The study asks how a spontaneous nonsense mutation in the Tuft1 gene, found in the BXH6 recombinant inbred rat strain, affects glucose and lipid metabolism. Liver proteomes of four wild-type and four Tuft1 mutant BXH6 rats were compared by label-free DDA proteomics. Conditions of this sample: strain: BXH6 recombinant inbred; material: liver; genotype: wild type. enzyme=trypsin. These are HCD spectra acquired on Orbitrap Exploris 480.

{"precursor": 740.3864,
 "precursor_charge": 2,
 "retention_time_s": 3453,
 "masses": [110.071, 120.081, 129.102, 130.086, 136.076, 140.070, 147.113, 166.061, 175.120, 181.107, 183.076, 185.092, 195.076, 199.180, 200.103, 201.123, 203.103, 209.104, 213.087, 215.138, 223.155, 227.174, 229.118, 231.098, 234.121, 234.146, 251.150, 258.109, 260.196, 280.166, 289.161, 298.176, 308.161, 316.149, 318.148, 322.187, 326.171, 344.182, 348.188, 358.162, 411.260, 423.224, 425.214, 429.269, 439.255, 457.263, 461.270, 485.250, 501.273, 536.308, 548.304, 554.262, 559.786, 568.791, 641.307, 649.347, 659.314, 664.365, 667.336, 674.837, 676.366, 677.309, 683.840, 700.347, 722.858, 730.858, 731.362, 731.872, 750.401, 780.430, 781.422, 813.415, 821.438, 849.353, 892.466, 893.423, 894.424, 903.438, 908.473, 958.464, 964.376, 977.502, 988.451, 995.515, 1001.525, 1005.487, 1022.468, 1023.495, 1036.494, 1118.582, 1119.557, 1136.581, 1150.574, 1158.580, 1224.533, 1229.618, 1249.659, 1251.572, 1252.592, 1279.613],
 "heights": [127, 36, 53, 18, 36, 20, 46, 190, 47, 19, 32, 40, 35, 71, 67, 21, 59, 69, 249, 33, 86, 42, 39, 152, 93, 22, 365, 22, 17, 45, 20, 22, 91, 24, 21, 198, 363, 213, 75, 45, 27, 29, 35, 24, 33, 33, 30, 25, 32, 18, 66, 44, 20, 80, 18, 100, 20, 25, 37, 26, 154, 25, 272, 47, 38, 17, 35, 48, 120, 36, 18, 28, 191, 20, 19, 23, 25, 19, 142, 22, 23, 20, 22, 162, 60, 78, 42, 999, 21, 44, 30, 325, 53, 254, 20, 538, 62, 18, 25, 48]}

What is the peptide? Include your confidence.
1. IHAYSQLLESYR [almost certain]

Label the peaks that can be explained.
175.120	y1
425.214	y3
554.262	y4
667.336	y5
780.430	y6
995.515	y8
1158.580	y9
1229.618	y10
683.840	y11(2+)
251.150	b2
322.187	b3
485.250	b4
700.347	b6
977.502	y8-18
674.837	y11-18(2+)
223.155	a2
731.872	precursor-17(2+)
110.071	immonium H
136.076	immonium Y

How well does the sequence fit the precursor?
Theoretical m/z = 740.3832, thus error = +4.4 ppm.

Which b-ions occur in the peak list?
b2, b3, b4 and b6.

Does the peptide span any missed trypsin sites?
Zero missed sites.